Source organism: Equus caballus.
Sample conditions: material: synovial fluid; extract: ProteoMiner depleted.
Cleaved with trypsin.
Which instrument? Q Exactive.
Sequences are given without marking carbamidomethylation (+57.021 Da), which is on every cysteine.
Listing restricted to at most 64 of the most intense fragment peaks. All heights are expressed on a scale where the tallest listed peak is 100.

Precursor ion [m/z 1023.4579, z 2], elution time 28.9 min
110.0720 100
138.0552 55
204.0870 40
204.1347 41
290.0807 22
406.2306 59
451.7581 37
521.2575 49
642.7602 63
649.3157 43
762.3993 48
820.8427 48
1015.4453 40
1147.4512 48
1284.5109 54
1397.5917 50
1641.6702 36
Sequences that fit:
1. CQ(+0.98)EPCRDTVHIQDTTGK, probability 90%
Intensity explained: 75% | Protein's organism: Equus caballus
Peak annotations: 110.0720 is H immonium, 642.7602 is b10 2+, 406.2306 is y4, 1284.5109 is b10, 1397.5917 is b11, 521.2575 is y5, 1147.4512 is b9, 762.3993 is y7, 820.8427 is b13 2+, 649.3157 is y6, 204.1347 is y2, 290.0807 is b2